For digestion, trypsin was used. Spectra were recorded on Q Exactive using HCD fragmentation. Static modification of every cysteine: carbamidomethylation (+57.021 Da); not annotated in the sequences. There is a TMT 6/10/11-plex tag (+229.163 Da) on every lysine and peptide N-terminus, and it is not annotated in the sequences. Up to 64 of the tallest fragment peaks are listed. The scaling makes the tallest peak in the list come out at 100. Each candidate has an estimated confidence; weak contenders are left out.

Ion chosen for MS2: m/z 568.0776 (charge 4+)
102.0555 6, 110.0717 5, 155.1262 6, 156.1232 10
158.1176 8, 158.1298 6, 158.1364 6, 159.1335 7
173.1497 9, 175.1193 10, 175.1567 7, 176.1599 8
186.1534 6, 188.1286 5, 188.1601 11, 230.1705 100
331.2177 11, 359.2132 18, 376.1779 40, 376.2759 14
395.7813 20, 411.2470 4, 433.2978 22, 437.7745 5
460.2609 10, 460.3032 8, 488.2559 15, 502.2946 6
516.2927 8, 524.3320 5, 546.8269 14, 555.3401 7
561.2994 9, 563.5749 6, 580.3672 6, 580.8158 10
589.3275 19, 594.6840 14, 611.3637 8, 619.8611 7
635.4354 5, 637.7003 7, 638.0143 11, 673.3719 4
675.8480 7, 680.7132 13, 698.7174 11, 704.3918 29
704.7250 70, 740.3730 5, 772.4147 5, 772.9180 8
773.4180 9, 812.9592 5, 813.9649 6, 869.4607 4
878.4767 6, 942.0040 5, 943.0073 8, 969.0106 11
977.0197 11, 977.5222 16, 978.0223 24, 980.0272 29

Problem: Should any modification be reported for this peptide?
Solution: Yes. Mods: oxidation to kynurenine on W7.

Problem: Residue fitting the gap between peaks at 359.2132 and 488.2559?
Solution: They sit 129.0427 apart, and that matches glutamate (E) (residue mass 129.0426).

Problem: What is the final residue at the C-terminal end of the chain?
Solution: K, that is, lysine.

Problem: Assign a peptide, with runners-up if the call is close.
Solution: EEGKEEW[Trp->Kynurenin]EKGK [fairly high, 90%]

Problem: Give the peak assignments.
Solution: 102.0555 = immonium E; 230.1705 = cleaved tag; 331.2177 = a1; 359.2132 = b1; 376.2759 = y1; 395.7813 = y3^2+; 433.2978 = y2; 460.2609 = a2; 460.3032 = y4^2+; 488.2559 = b2; 516.2927 = b5^2+; 546.8269 = y5-NH3^2+; 555.3401 = y5^2+; 563.5749 = p-H2O^4+; 580.8158 = b6^2+; 594.6840 = y9^3+; 619.8611 = y6^2+; 637.7003 = y10^3+; 673.3719 = int. EGKE; 675.8480 = b7^2+; 740.3730 = b8^2+

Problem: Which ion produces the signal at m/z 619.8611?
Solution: For m/z 619.8611, the assignment is y6^2+: the last 6 residues (EWEKGK), charge 2+.

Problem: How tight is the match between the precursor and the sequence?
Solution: From the calculated m/z, 568.0766, an error of +1.8 ppm follows.

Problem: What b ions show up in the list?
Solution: b1, b2, b5, b6, b7 and b8.